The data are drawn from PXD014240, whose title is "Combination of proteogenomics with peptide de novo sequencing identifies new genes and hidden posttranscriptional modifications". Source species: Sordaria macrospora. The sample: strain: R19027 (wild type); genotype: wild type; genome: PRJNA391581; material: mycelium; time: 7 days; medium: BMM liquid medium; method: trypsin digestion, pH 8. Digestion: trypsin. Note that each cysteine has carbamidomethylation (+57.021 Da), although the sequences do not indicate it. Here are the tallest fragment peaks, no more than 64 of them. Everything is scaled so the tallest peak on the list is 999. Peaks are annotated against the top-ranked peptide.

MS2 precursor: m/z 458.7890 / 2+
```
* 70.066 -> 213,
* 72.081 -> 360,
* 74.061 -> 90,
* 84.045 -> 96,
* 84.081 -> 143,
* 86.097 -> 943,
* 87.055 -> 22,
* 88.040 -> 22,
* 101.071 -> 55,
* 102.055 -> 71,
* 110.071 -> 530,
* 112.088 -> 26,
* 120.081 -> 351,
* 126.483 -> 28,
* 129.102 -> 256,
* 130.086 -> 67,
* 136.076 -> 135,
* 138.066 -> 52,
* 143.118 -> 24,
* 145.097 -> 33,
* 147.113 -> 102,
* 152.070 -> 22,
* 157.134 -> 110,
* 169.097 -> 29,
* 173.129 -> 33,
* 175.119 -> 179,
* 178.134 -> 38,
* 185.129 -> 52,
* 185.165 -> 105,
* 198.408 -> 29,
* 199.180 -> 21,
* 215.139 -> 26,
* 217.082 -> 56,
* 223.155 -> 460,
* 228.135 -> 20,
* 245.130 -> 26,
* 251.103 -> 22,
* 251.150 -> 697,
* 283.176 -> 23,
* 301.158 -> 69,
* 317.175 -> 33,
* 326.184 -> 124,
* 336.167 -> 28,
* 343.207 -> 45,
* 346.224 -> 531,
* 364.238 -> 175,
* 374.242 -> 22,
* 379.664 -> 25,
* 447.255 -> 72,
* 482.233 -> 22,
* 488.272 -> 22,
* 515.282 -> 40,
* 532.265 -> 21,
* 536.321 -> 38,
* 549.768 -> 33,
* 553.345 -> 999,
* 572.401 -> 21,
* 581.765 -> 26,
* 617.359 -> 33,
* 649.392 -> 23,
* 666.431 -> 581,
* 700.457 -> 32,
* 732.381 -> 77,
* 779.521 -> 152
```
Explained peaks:
mz,ion
175.119,y1 +R
343.207,y3 +PA
553.345,y5 +PL
666.431,y6 +I
779.521,y7 +L
251.150,b2 +HL
364.238,b3 +I
326.184,y3-NH3
536.321,y5-NH3
346.224,b3-H2O
223.155,a2
169.097,internal PA
70.066,Imm-P
86.097,Imm-L/I
110.071,Imm-H
112.088,Imm-R-NH3
Top hit: HLIPLPAR
Confidence: almost certain, 99%
Close rivals: none close
PTMs: none
Elemental formula: C43H73N13O9
Monoisotopic mass: 915.5654 Da
Organism: Sordaria macrospora
Residues whose order the peaks leave open: P4-L5, P6-A7